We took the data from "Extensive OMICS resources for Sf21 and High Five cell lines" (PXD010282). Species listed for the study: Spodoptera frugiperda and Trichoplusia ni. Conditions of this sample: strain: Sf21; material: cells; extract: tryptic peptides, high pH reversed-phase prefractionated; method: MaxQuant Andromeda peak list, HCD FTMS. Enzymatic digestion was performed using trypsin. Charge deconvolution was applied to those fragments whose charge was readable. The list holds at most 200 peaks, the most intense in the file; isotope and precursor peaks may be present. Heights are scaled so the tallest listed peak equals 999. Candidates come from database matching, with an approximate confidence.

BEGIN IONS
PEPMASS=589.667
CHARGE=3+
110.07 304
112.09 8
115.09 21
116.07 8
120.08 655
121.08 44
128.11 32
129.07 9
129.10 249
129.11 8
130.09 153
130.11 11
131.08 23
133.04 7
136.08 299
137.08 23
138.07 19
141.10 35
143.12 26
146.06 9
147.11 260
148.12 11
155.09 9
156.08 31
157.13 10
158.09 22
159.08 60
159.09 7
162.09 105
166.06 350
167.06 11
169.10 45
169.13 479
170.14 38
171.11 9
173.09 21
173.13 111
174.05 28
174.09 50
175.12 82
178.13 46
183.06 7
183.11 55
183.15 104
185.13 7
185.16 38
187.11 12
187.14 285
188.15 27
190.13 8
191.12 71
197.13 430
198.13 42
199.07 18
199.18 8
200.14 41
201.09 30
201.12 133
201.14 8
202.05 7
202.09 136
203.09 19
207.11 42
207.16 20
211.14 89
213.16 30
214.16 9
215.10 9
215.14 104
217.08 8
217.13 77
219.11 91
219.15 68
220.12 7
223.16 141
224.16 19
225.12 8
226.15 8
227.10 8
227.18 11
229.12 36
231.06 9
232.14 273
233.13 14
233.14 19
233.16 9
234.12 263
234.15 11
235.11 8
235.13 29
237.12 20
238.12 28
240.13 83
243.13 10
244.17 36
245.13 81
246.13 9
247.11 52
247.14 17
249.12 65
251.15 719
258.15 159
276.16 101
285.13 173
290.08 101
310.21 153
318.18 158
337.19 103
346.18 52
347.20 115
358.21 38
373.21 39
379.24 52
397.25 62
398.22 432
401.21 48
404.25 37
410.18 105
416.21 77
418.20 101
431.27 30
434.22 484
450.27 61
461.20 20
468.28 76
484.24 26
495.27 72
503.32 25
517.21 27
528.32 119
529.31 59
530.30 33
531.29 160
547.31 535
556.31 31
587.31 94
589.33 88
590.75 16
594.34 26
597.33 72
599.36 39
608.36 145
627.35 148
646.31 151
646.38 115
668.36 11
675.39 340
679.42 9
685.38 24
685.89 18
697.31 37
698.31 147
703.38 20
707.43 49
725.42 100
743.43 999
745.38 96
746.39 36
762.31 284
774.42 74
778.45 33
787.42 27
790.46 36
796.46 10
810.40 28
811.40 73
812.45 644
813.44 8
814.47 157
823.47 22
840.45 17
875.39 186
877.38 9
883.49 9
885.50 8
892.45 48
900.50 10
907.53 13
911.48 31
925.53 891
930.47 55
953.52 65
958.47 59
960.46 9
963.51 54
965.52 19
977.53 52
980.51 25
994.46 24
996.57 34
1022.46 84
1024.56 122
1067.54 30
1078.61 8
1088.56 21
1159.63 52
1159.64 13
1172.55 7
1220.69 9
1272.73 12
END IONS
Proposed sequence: IHFPLVT(-18.01)YAPVISAEK (90%)
Molecular formula: C86H131N19O21
Bonds covered: 12 of 15
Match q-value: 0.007
Fragment matches: 147.11 [y_1 +K]; 276.16 [y_2 +E]; 434.22 [y_4 +SA]; 547.31 [y_5 +I]; 743.43 [y_7 +PV]; 814.47 [y_8 +A]; 977.53 [y_9 +Y]; 1159.63 [y_11 +VT(-18.01)]; 1272.73 [y_12 +L]; 685.38 [y_13^2+ +P]; 251.15 [b_2 +IH]; 398.22 [b_3 +F]; 495.27 [b_4 +P]; 608.36 [b_5 +L]; 707.43 [b_6 +V]; 790.46 [b_7 +T(-18.01)]; 953.52 [b_8 +Y]; 1024.56 [b_9 +A]; 1220.69 [b_11 +PV]; 129.10 [y_1-H2O]; 130.09 [y_1-NH3]; 258.15 [y_2-H2O]; 416.21 [y_4-H2O]; 725.42 [y_7-H2O]; 796.46 [y_8-H2O]; 223.16 [a_2]; 925.53 [a_8]; 996.57 [a_9]; 131.08 [internal SA-CO]; 141.10 [internal AP-CO]; 159.08 [internal SA]; 169.10 [internal AP]; 169.13 [internal PV-CO]; 173.09 [internal AE-CO]; 173.13 [internal IS-CO]; 183.11 [internal VT(-18.01)]; 183.15 [internal PL-CO]; 185.16 [internal LV-CO]; 197.13 [internal PV]; 201.09 [internal AE]; 201.12 [internal IS]; 207.11 [internal YA-CO]; 211.14 [internal PL]; 213.16 [internal LV]; 217.13 [internal FP-CO]; 219.11 [internal T(-18.01)Y-CO]; 235.11 [internal YA]; 245.13 [internal FP]; 247.11 [internal T(-18.01)Y]; 285.13 [internal HF]; 310.21 [internal PLV]; 346.18 [internal VT(-18.01)Y]; 358.21 [internal FPL]; 397.25 [internal PVIS]; 468.28 [internal PVISA]; 556.31 [internal PLVT(-18.01)Y]; 597.33 [internal PVISAE]; 627.35 [internal PLVT(-18.01)YA]; 110.07 [H immonium]; 120.08 [F immonium]; 136.08 [Y immonium]; 121.08 [F immonium M+1]; 130.11 [y_1-H2O M+1]; 137.08 [Y immonium M+1]; 148.12 [y_1 M+1]; 170.14 [internal PV-CO M+1]; 198.13 [internal PV M+1]; 220.12 [internal T(-18.01)Y-CO M+1]; 224.16 [a_2 M+1]; 246.13 [internal FP M+1]; 685.89 [y_13^2+ M+1]